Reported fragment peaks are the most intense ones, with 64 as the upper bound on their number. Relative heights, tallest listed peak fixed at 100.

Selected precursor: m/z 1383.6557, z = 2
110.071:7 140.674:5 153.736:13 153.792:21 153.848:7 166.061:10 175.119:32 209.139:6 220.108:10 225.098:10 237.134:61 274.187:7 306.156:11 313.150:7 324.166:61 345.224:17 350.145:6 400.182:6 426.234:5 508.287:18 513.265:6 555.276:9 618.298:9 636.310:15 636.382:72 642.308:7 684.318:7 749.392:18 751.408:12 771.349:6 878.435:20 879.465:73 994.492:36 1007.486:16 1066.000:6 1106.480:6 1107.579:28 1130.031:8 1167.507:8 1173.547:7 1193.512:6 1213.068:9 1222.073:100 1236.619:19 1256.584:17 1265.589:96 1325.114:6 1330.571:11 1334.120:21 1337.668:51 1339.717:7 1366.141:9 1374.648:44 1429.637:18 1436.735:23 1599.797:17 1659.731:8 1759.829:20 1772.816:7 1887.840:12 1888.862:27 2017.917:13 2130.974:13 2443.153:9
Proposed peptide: VHSPSGALEEC[+57.0215]YVTEIDQDKYAVR
Conf.: confident
Elemental formula: C119H184N32O42S; Precursor mass error: +0.1 ppm; Matched intensity: 88%; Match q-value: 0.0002; Protein: Filamin-A (FLNA, P21333); Neutral mass: 2765.297 Da; Order not shown by the fragments: S5-A7
Assigned peaks:
175.119 y1 +R
274.187 y2 +V
345.224 y3 +A
508.287 y4 +Y
636.382 y5 +K
751.408 y6 +D
879.465 y7 +Q
994.492 y8 +D
1107.579 y9 +I
1236.619 y10 +E
1337.668 y11 +T
1436.735 y12 +V
1599.797 y13 +Y
1759.829 y14 +C[+57.0215]
1888.862 y15 +E
2017.917 y16 +E
1066.000 y17²⁺ +L
1173.547 y20²⁺ +SGA
2443.153 y21 +P
1222.073 y21²⁺
1265.589 y22²⁺ +S
1334.120 y23²⁺ +H
237.134 b2 +VH
324.166 b3 +S
636.310 b7
749.392 b8 +L
878.435 b9 +E
1007.486 b10 +E
1167.507 b11 +C[+57.0215]
1330.571 b12 +Y
1429.637 b13 +V
1659.731 b15 +TE
1772.816 b16 +I
1887.840 b17 +D
1213.068 y21-H2O²⁺
1256.584 y22-H2O²⁺
1325.114 y23-H2O²⁺
306.156 b3-H2O
618.298 b7-H2O
209.139 a2
1374.648 prec-H2O²⁺
225.098 int. HS
313.150 int. PSGA
426.234 int. PSGAL
555.276 int. PSGALE
110.071 immonium H

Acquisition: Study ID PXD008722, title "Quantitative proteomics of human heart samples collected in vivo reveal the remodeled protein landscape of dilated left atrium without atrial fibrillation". This sample is of Homo sapiens origin. Sample conditions: material: right atrium biopsy; clinical group: mitral valve regurgitation; fraction: 3. Peptides were generated by digestion with trypsin. Instrument: Q Exactive, HCD.